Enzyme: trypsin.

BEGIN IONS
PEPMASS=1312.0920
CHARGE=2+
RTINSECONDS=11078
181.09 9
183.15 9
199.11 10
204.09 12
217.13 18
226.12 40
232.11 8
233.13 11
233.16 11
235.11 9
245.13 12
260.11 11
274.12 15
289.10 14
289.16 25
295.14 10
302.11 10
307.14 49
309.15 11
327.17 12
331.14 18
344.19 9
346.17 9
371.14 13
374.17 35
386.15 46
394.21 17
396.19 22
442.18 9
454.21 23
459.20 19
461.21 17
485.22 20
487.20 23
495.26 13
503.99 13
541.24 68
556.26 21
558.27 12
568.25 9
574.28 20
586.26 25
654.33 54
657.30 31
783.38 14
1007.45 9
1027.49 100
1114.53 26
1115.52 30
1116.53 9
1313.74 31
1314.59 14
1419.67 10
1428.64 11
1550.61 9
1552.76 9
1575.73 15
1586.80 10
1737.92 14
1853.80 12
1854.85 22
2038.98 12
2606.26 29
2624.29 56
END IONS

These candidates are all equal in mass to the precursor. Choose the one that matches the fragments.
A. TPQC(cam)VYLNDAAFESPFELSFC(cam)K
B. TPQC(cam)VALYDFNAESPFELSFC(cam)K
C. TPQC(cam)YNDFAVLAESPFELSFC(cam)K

Candidate B. Count the b and y ions that match: 11 for A, 16 for B and 11 for C.

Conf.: firm, 99%
Peaks accounted for:
199.11 → b2
307.14 → y2
309.15 → b3-H2O
327.17 → b3
331.14 → int. C(cam)VA
374.17 → int. PFE
386.15 → int. PQC(cam)
454.21 → y3
459.20 → a4
461.21 → int. ESPF
485.22 → int. PQC(cam)V
487.20 → b4
541.24 → y4
558.27 → a5
568.25 → b5-H2O
574.28 → int. PFELS
586.26 → b5
654.33 → y5
657.30 → b6
783.38 → y6
1027.49 → y8
1114.53 → y9
1314.59 → y11
1428.64 → y12
1575.73 → y13
1853.80 → y15